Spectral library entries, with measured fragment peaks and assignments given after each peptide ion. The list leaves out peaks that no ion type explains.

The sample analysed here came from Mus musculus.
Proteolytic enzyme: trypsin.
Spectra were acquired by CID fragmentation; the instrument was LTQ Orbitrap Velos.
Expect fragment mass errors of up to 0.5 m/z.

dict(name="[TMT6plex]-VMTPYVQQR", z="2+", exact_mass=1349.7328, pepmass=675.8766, Mz=[286.1,301.3,329.2,431.2,460.3,533.3,543.2,561.3,658.2,667.1,773.5,790.4,791.5,793.4,821.5,891.4,892.4,920.5,921.5,1022.4,1023.5,1048.5,1148.6,1176.6], y=[294,1454,3171,636,3267,503,338,4348,267,2146,557,6152,933,509,3193,3906,1177,4229,604,10000,802,2146,325,1351], ion=["y2-NH3","a1","b1","y3","b2","a3","b3-H2O","b3","b4","parent-H2O++","y6-NH3","y6","y6 isotope","a5","b5","y7","y7 isotope","b6","b6 isotope","y8","y8 isotope","b7","a8","b8"])
Certainty: confident

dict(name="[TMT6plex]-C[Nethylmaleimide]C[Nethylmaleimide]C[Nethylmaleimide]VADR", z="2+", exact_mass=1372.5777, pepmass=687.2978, Mz=[458.2,658.3,678.2,914.4,916.3,985.4,1013.4,1084.4,1199.4,1200.4], y=[545,536,1003,620,1293,492,1958,1909,10000,894], ion=["b1","a2","parent-H2O++","b3","y6","a4","b4","b5","b6","b6 isotope"])
Certainty: probable

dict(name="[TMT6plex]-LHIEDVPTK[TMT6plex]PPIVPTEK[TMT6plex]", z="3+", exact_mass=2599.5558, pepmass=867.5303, Mz=[555.4,703.4,746.5,802.5,833.0,837.4,838.5,882.6,900.0,936.6,949.6,1004.6,1061.5,1109.6,1110.7,1129.7], y=[1877,6123,10000,1807,5249,6084,2332,8491,3706,2583,4753,2097,2822,7427,2681,2375], ion=["y8++","y4","b9++","y5","y11++","b5","b5 isotope","y12++","b12++","b6","b13++","y14++","y15++","y8","y8 isotope","y16++"])
Certainty: confident